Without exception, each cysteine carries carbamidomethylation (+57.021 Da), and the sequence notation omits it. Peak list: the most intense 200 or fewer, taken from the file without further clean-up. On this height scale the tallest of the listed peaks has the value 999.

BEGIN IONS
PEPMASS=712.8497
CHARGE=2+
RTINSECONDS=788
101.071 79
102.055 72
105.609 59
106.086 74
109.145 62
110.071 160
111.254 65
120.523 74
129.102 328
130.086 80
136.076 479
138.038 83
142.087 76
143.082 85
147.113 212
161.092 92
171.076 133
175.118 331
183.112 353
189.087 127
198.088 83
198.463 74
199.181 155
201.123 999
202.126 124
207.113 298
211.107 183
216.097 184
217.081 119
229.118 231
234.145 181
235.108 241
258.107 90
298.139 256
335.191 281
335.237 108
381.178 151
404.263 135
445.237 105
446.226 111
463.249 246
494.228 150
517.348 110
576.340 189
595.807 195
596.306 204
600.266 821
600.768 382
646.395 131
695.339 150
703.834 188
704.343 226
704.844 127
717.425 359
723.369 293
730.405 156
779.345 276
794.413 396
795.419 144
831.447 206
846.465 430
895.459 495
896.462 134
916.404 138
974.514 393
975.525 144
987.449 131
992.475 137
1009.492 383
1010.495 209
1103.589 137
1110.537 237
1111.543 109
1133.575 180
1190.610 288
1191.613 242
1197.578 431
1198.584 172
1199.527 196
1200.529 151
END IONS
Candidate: YASEQEAEITKR
Match probability: 90%
Calculated mass: 1423.6943 Da | Mass error: -6.6 ppm | Intensity explained: 27% | Observed mass: 1423.685 Da
Identified fragments: 101.07: imm(Q); 102.06: imm(E); 136.08: imm(Y); 175.12: y1; 207.11: a2; 235.11: b2; 404.26: y3; 517.35: y4; 595.81: y10^2+; 596.31: y10^2+ isotope; 646.40: y5; 704.34: precursor-NH3^2+; 704.84: precursor-NH3^2+ isotope; 717.43: y6; 846.47: y7; 974.51: y8; 975.53: y8 isotope; 1103.59: y9; 1190.61: y10; 1191.61: y10 isotope
Apparently also in the isolation window: EVSTNTAM[Oxidation]IQTSK [z=2] - 147.11: y1; 229.12: b2; 234.15: y2; 335.19: y3; 576.34: y5; 723.37: y6; 794.41: y7; 895.46: y8; 1197.58: y11

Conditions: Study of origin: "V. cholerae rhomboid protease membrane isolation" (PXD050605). The sample under study is from Vibrio cholerae O1 biovar El Tor str. N16961. Recorded for this sample: strain: N16961; material: membrane fraction; fraction: gel band 10. The digest was prepared with trypsin. The instrument was Orbitrap Fusion Lumos.